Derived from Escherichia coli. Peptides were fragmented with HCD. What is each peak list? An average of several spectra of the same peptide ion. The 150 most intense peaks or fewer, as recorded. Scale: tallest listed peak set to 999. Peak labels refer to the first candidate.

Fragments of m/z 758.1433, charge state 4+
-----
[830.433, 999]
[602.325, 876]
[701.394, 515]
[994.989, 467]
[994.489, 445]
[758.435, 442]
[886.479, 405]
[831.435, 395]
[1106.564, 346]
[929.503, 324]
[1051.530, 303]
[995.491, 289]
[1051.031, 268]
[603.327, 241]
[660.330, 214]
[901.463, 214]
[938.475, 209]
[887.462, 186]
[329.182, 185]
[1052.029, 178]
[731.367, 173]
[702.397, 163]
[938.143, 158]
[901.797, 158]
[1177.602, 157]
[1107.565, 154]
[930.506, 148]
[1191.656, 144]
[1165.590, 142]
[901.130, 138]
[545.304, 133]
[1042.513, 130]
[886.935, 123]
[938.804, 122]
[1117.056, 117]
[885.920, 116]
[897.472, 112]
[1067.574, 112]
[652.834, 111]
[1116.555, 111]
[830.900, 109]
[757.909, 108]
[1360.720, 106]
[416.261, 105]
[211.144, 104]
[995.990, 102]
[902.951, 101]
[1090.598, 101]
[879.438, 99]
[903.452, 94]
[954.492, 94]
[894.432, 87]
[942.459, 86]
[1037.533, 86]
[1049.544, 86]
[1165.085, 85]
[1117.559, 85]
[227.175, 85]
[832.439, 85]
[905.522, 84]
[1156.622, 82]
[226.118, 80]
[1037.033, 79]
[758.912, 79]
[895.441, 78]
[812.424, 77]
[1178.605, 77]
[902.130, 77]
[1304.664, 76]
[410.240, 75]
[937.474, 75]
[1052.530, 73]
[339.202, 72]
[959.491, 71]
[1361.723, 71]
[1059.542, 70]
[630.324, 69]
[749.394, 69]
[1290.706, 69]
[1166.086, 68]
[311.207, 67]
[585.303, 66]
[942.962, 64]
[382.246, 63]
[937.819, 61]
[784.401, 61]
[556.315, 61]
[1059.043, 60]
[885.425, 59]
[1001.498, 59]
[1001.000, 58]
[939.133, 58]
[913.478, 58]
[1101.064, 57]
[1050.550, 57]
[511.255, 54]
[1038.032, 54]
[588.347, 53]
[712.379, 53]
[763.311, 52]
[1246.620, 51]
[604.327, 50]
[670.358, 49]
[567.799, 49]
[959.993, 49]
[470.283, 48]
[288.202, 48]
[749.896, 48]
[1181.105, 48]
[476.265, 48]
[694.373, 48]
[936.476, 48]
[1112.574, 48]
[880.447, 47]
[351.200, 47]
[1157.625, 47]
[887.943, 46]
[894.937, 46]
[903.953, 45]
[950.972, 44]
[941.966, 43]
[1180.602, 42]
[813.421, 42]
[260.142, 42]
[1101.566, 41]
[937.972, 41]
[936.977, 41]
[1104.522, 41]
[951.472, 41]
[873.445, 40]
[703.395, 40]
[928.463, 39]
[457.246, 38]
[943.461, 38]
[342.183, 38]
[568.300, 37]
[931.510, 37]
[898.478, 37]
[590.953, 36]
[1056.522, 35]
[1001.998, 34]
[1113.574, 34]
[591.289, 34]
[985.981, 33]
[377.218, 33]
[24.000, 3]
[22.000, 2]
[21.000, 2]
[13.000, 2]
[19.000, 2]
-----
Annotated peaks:
211.144: int PL
226.118: int QP
260.142: int MK
288.202: y2
329.182: b3
339.202: int QPL
342.183: int PLM
351.200: y6^2
416.261: y3
457.246: b8^2
470.283: int PLMK
545.304: y4
585.303: y5-NH3
602.325: y5
603.327: y5 M+1
604.327: y5 M+2
670.358: b6
701.394: y6
702.397: y6 M+1
703.395: y6 M+2
749.394: y13^2
749.896: y13^2 M+1
784.401: y14-NH3^2
812.424: y7-H2O
813.421: y7-H2O M+1
830.433: y7
831.435: y7 M+1
832.439: y7 M+2
894.432: y16-NH3^2
894.937: y16-NH3^2 M+1
895.441: y16-NH3^2 M+2
901.130: y25^3
901.463: y25^3 M+1
901.797: y25^3 M+2
902.130: y25^3 M+3
902.951: y16^2
903.452: y16^2 M+1
903.953: y16^2 M+2
913.478: b8
928.463: b18-H2O^2
929.503: y8
930.506: y8 M+1
931.510: y8 M+2
937.474: b18^2
937.972: b18^2 M+1
950.972: y17-NH3^2
951.472: y17-NH3^2 M+1
959.491: y17^2
959.993: y17^2 M+1
985.981: b19-NH3^2
994.489: b19^2
994.989: b19^2 M+1
995.491: b19^2 M+2
995.990: b19^2 M+3
1042.513: b20-NH3^2
1051.031: b20^2
1051.530: b20^2 M+1
1052.029: b20^2 M+2
1052.530: b20^2 M+3
1059.043: y20^2
1059.542: y20^2 M+1
1112.574: b11
1113.574: b11 M+1
1116.555: y21^2
1117.056: y21^2 M+1
1117.559: y21^2 M+2
1156.622: y10
1157.625: y10 M+1
1165.085: b22^2
1165.590: b22^2 M+1
1166.086: b22^2 M+2
1180.602: y22^2
1181.105: y22^2 M+1
1360.720: y12
1361.723: y12 M+1
Proposed sequence: TVQPLMKDGAALGYSHGFNIVEVGEQIR (prob. 0.99)
PTMs: none | Chemical formula: C134H213N37O41S | Monoisotopic mass: 3028.5440 Da